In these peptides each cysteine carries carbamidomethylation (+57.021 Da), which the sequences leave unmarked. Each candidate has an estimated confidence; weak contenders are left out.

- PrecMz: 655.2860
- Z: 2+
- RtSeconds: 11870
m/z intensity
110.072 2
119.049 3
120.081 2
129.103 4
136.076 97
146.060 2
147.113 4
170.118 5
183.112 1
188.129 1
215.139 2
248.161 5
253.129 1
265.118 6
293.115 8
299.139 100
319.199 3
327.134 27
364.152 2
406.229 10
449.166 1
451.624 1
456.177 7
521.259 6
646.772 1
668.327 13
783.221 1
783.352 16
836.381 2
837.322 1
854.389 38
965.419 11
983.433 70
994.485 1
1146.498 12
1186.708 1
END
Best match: YYEADFDSATK
Certainty: 99%
Alternatives: nothing close
Formula: C59H80N12O22; Theoretical neutral mass: 1308.5510 Da; Precursor error: +4.9 ppm; Protein: Ephrin type-B receptor 2 (EPHB2, P29323); Residues: 115-125; Organism: Homo sapiens; Observed mass: 1308.557 Da; Order taken from the database: none
Explained peaks:
* 120.081 = immonium F
* 129.103 = y1-H2O
* 136.076 = immonium Y
* 147.113 = y1
* 248.161 = y2
* 265.118 = YE-CO internal
* 293.115 = YE internal
* 299.139 = a2
* 319.199 = y3
* 327.134 = b2
* 364.152 = YEA internal
* 406.229 = y4
* 449.166 = ADFD internal
* 456.177 = b3
* 521.259 = y5
* 646.772 = prec-NH3++
* 668.327 = y6
* 783.352 = y7
* 836.381 = y8-H2O
* 854.389 = y8
* 965.419 = y9-H2O
* 983.433 = y9
* 1146.498 = y10

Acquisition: Material from Homo sapiens was analysed. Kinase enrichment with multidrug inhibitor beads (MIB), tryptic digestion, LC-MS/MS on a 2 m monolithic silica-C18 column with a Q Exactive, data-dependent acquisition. Experimental condition: extract: multidrug inhibitor bead kinase enrichment; method: 2 m monolithic silica-C18 column, Q Exactive. Fragmentation = HCD.